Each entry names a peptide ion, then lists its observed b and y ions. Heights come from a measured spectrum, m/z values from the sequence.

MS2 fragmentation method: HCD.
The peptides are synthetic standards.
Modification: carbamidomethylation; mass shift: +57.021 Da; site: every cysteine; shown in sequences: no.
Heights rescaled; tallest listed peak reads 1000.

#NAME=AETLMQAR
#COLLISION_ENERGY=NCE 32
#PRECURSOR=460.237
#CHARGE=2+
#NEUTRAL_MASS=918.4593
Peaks
175.1190:119 (y1);201.0870:457 (b2);246.1561:100 (y2);253.1312:22 (y4^2+)
302.1347:145 (b3);309.6732:29 (y5^2+);360.1971:5 (y6^2+);374.2146:290 (y3)
415.2187:7 (b4);505.2551:980 (y4);546.2592:3 (b5);618.3392:454 (y5)
719.3868:1000 (y6);848.4294:32 (y7)

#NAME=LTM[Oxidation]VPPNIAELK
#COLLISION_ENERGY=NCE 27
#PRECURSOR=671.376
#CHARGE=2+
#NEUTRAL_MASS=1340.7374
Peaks
147.1128:13 (y1);215.1390:39 (b2);260.1969:25 (y2);362.1744:282 (b3)
389.2395:8 (y3);392.7318:2 (y7^2+);441.2582:112 (y8^2+);460.2766:14 (y4)
461.2428:134 (b4);490.7924:3 (y9^2+);558.2956:10 (b5);564.3101:28 (y10^2+)
573.3607:7 (y5);614.8339:26 (y11^2+);687.4036:11 (y6);769.3913:2 (b7)
784.4564:54 (y7);881.5091:1000 (y8);953.5125:2 (b9);980.5775:130 (y9)
1082.5551:6 (b10);1127.6129:45 (y10);1195.6392:3 (b11);1228.6606:4 (y11)

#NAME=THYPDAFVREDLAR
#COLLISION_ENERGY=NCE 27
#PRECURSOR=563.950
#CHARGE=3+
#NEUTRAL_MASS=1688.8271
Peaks
175.1190:42 (y1);239.1139:456 (b2);359.2401:56 (y3);402.1772:250 (b3)
474.2671:6 (y4);503.2774:6 (y8^2+);538.7960:188 (y9^2+);544.2696:7 (b9^2+)
596.3094:22 (y10^2+);603.3097:11 (y5);614.2569:19 (b5);644.8359:731 (y11^2+)
666.3044:19 (b11^2+);726.3675:1000 (y12^2+);758.3650:9 (b13^2+);832.3624:6 (b7)
931.4308:11 (b8);1331.6014:6 (b11)

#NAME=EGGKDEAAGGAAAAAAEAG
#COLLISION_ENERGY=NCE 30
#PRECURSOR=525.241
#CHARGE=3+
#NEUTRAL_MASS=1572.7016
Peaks
147.0764:646 (y2);187.0713:73 (b2);436.6909:103 (b10^2+);472.2094:404 (b11^2+)
507.7280:807 (b12^2+);543.2465:993 (b13^2+);578.7651:1000 (b14^2+);614.2836:436 (b15^2+)
649.8022:94 (b16^2+);687.2944:103 (b7);758.3315:96 (b8);943.4116:81 (b11)

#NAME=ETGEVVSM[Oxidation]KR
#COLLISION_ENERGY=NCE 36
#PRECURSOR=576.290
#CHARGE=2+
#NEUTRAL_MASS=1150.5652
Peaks
175.1190:688 (y1);231.0975:154 (b2);417.1616:153 (b4);537.2814:1000 (y4)
636.3497:936 (y5);735.4182:630 (y6);921.4822:512 (y8)

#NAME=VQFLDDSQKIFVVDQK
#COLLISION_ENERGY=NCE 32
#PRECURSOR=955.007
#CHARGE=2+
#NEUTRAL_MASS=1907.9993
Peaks
147.1128:185 (y1);228.1343:1000 (b2);275.1714:430 (y2);375.2027:514 (b3)
390.1983:391 (y3);489.2667:308 (y4);588.3351:186 (y5);603.3137:50 (b5)
653.8537:45 (y11^2+);661.3430:26 (b11^2+);711.3672:63 (y12^2+);718.3406:51 (b6)
735.4036:310 (y6);767.9092:95 (y13^2+);805.3727:33 (b7);841.4434:199 (y14^2+)
848.4876:137 (y7);905.4727:65 (y15^2+);933.4312:141 (b8);976.5826:110 (y8)
1061.5262:46 (b9);1174.6102:191 (b10);1191.6732:171 (y10);1306.7002:121 (y11)
1321.6787:116 (b11);1420.7471:74 (b12);1421.7271:264 (y12);1519.8156:43 (b13)
1534.8112:133 (y13);1634.8424:60 (b14);1681.8795:163 (y14)